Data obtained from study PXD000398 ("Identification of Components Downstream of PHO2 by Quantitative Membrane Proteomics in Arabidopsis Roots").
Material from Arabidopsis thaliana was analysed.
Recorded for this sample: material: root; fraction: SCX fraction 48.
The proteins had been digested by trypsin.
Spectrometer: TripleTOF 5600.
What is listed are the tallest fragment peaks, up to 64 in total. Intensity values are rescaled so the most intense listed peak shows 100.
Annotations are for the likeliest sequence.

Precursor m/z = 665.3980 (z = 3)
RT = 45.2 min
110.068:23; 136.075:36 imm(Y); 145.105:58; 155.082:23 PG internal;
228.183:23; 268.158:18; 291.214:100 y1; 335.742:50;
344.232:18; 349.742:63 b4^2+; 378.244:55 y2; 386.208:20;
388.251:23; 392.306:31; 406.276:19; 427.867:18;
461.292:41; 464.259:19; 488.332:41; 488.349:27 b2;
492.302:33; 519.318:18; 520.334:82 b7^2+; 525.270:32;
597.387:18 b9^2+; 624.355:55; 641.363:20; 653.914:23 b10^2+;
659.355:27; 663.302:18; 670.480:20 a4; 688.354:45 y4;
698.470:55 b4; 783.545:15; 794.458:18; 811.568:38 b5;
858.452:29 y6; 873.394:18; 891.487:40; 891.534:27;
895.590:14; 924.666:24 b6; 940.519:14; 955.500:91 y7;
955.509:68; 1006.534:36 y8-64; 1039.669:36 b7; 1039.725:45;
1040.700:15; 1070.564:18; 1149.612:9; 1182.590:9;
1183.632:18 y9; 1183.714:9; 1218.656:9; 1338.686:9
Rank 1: (+144.10)-AK(+144.10)PIIIDPGLYM(+15.99)SK(+144.10)
Match confidence: very high
Modified residues: an iTRAQ 4-plex tag on the N-terminus, an iTRAQ 4-plex tag on K2, oxidation on M12 and an iTRAQ 4-plex tag on K14
Monoisotopic mass: 1993.1647 Da
Precursor mass error: +3.7 ppm
Cleavages seen: 10 of 13
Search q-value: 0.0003
Neutral mass: 1993.172 Da
Order taken from the database: A1-K2, P3-I4, Y11-M12